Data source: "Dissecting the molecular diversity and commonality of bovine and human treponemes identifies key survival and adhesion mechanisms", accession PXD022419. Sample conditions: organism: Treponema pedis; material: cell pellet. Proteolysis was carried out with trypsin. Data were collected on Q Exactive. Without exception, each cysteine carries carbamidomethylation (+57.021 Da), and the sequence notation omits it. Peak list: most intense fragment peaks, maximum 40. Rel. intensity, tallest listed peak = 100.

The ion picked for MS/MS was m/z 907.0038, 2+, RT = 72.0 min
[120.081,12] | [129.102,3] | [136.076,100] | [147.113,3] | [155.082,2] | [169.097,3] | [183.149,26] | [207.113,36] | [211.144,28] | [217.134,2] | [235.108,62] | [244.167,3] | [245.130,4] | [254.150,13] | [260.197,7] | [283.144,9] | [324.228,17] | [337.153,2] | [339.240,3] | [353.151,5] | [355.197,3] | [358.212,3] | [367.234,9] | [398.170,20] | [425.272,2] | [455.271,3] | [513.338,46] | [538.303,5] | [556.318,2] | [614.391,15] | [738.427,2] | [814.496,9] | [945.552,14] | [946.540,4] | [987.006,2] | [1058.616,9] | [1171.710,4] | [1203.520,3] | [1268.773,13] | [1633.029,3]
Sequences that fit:
* AYYFPIIMTVTPGVIK [very strong, 99%]
Modifications: none
Mass error: +1.9 ppm
Share of listed intensity explained: 91%
Cleavages seen: 11 of 15
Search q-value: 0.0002
From protein: LysM domain-containing protein (TPE_0466, S5ZK63)
Fragment assignments: 120.081 is imm. F, 129.102 is y1-H2O, 136.076 is imm. Y, 147.113 is y1, 155.082 is int. PG, 183.149 is int. PI-CO, 207.113 is a2, 211.144 is int. PI, 217.134 is int. FP-CO, 235.108 is b2, 245.130 is int. FP, 254.150 is int. PGV, 260.197 is y2, 324.228 is int. PII, 355.197 is int. VTPG, 358.212 is int. FPI, 367.234 is int. PGVI, 398.170 is b3, 455.271 is int. PIIM, 513.338 is y5, 556.318 is int. PIIMT, 614.391 is y6, 814.496 is y8, 945.552 is y9, 1058.616 is y10, 1171.710 is y11, 1268.773 is y12